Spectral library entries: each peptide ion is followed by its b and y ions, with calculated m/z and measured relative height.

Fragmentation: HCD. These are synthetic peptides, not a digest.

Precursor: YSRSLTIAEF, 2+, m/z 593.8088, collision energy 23
166.0863 509 y1
295.1288 240 y2
354.6874 40 b6^2+
366.1660 190 y3
411.2294 300 b7^2+
446.7480 799 b8^2+
479.2500 50 y4
494.2358 10 b4
511.2693 310 b9^2+
580.2977 30 y5
607.3198 120 b5
708.3675 400 b6
821.4516 929 b7
892.4887 999 b8
1021.5313 699 b9

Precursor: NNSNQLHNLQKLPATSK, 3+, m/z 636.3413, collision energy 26
147.1128 50 y1
229.0931 360 b2
234.1448 50 y2
316.1252 70 b3
335.1925 30 y3
372.7343 30 y7^2+
430.1681 10 b4
436.7636 20 y8^2+
493.3057 50 y9^2+
503.2824 350 y5
518.2520 30 b9^2+
550.3271 120 y10^2+
558.2267 30 b5
582.2812 30 b10^2+
616.3665 140 y6
618.8566 260 y11^2+
646.3287 40 b11^2+
675.3986 230 y12^2+
702.8707 120 b12^2+
739.4279 150 y13^2+
744.4614 150 y7
796.4493 410 y14^2+
808.3696 30 b7
837.4395 10 b15^2+
839.9654 999 y15^2+
872.5200 60 y8
880.9556 30 b16^2+
896.9869 110 y16^2+
1035.4966 30 b9
1099.6470 10 y10
1163.5552 40 b10

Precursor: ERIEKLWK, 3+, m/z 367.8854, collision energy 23
446.2762 333 y3
486.8031 999 y7^2+
528.2776 333 b4

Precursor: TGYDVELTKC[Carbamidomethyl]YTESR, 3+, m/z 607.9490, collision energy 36
159.0764 300 b2
175.1190 270 y1
262.1510 460 y2
322.1397 70 b3
391.1936 80 y3
437.1667 130 b4
472.2187 110 y7^2+
492.2412 240 y4
522.7426 140 y8^2+
536.2351 30 b5
579.2846 190 y9^2+
643.8059 140 y10^2+
655.3046 380 y5
693.3401 170 y11^2+
750.8536 210 y12^2+
815.3352 999 y6
832.3853 120 y13^2+
860.8960 110 y14^2+
943.4302 539 y7
1044.4779 649 y8
1157.5619 330 y9
1286.6045 200 y10
1385.6730 30 y11

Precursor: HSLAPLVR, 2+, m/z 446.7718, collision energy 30
175.1190 160 y1
225.0982 390 b2
242.6657 20 y4^2+
338.1823 60 b3
409.2194 70 b4
484.3242 220 y4
555.3613 230 y5
619.3562 40 b6
668.4454 599 y6
718.4246 20 b7
755.4774 999 y7

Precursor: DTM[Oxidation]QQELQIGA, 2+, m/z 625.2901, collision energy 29
147.0764 450 y2
217.0819 60 b2
260.1605 619 y3
364.1173 150 b3
388.2191 130 y4
492.1759 200 b4
501.3031 70 y5
620.2344 290 b5
749.2770 999 b6
862.3611 480 b7
990.4197 400 b8
1103.5038 40 b9

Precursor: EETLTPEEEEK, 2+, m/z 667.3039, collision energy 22
147.1128 20 y1
259.0925 130 b2
276.1554 20 y2
360.1401 100 b3
380.6716 20 y6^2+
405.1980 10 y3
431.1954 20 y7^2+
473.2242 50 b4
534.2406 20 y4
538.2613 160 y9^2+
574.2719 100 b5
663.2832 10 y5
760.3359 999 y6
861.3836 450 y7
974.4677 90 y8
1075.5154 140 y9

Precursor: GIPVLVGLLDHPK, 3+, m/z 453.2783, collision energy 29
147.1128 50 y1
171.1128 330 b2
191.1159 30 y3^2+
244.1656 420 y2
305.1714 260 y5^2+
361.7134 50 y6^2+
367.2340 90 b4
381.2245 250 y3
390.2242 60 y7^2+
439.7584 90 y8^2+
480.3181 60 b5
496.2514 480 y4
545.8346 90 y10^2+
579.3865 270 b6
594.3610 659 y11^2+
609.3355 599 y5
722.4196 130 y6
779.4410 999 y7
878.5094 599 y8
991.5935 689 y9
1090.6619 90 y10

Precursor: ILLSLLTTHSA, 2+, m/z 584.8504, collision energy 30
227.1754 929 b2
314.1459 200 y3
340.2595 110 b3
415.1936 150 y4
427.2915 120 b4
516.2413 340 y5
629.3253 340 y6
742.4094 260 y7
829.4414 669 y8
942.5255 999 y9
1055.6095 150 y10

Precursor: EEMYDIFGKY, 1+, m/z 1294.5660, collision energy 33
259.0925 999 b2
310.1761 649 y2
367.1976 460 y3
390.1329 729 b3
514.2660 869 y4
553.1963 180 b4
627.3501 260 y5
668.2232 879 b5
742.3770 100 y6
781.3073 200 b6
905.4404 110 y7

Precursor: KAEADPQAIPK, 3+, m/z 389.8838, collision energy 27
147.1128 110 y1
200.1394 50 b2
244.1656 999 y2
306.6530 30 b6^2+
327.2027 320 y6^2+
329.1819 90 b3
357.2496 110 y3
370.6823 20 b7^2+
400.2191 200 b4
406.2009 10 b8^2+
428.2867 330 y4
515.2460 969 b5
556.3453 90 y5
612.2988 30 b6
653.3981 60 y6
740.3574 70 b7
811.3945 60 b8

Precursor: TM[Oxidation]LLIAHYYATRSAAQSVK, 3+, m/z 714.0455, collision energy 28
147.1128 100 y1
249.0903 500 b2
362.1744 400 b3
475.2585 200 b4
659.3796 50 b6
672.8489 100 y12^2+
741.3784 400 y13^2+
776.8970 899 y14^2+
833.4390 999 y15^2+
889.9810 599 y16^2+
946.5231 999 y17^2+
947.5269 400 y9
947.9777 100 b17^2+
997.5118 50 b18^2+